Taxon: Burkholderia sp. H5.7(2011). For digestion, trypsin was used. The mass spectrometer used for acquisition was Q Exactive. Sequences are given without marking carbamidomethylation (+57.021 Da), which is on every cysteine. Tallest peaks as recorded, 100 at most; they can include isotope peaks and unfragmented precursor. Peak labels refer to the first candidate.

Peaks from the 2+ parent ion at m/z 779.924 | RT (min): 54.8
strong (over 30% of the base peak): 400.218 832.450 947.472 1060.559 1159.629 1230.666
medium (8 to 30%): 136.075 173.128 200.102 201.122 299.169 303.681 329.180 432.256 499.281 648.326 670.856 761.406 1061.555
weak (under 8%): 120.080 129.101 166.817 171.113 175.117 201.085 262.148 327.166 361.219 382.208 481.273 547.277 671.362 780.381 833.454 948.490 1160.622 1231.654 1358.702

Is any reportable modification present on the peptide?
None.

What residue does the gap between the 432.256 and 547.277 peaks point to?
The step is 115.021; aspartate (D) has residue mass 115.027 and matches it.

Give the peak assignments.
175.117 y_1 +R | 262.148 y_2 +S | 361.219 y_3 +V | 432.256 y_4 +A | 547.277 y_5 +D | 648.326 y_6 +T | 761.406 y_7 +I | 832.450 y_8 +A | 947.472 y_9 +D | 1060.559 y_10 +L | 1159.629 y_11 +V | 1230.666 y_12 +A | 1358.702 y_13 +Q | 201.122 b_2 +TV | 329.180 b_3 +Q | 400.218 b_4 +A | 499.281 b_5 +V | 670.856 y_13-18^2+ | 382.208 b_4-18 | 481.273 b_5-18 | 173.128 a_2 | 171.113 int. AV | 200.102 int. QA | 299.169 int. VQA | 671.362 y_13-18^2+ isotope | 833.454 y_8 isotope | 1061.555 y_10 isotope

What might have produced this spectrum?
TVQAVLDAITDAVSR
ID confidence: very strong, 99%

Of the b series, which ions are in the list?
b2, b3, b4 and b5.

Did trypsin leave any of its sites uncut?
Count: 0.

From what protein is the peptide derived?
DNA-binding protein (WJ35_18650, A0A1B4LIL7, Burkholderia ubonensis), residues 24 to 38.